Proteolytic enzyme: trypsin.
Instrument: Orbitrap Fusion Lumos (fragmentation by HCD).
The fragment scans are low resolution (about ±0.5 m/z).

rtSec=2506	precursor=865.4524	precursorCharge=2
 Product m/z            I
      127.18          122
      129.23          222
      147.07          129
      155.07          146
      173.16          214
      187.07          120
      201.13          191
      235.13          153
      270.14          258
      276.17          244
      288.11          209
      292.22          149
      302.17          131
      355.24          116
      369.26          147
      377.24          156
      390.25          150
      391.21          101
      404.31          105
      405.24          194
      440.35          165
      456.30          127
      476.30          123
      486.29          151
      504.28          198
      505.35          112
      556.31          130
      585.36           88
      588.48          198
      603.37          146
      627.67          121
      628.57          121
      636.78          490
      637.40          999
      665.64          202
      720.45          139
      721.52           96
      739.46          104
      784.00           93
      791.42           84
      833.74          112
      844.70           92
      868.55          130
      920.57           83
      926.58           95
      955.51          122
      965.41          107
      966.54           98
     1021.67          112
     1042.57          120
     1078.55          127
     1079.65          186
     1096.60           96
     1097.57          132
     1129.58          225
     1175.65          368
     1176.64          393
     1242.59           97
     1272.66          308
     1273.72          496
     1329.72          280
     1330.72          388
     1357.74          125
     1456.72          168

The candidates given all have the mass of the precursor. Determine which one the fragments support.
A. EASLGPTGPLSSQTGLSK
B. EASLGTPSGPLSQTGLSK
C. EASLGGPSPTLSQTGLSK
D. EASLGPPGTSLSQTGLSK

EASLGPPGTSLSQTGLSK, listed as D. Matched b and y ion counts: 15 for A, 13 for B, 13 for C and 18 for D.

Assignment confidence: 99%
Assigned peaks: y1 = 147.07; a2 = 173.16; b2 = 201.13; b3-H2O = 270.14; b3 = 288.11; y4 = 404.31; y5 = 505.35; y12(2+) = 588.48; y13(2+) = 636.78; y14(2+) = 665.64; y7 = 720.45; y9 = 920.57; y10 = 1021.67; y11 = 1078.55; b12-H2O = 1079.65; b12 = 1097.57; y12 = 1175.65; y13 = 1272.66; y14 = 1329.72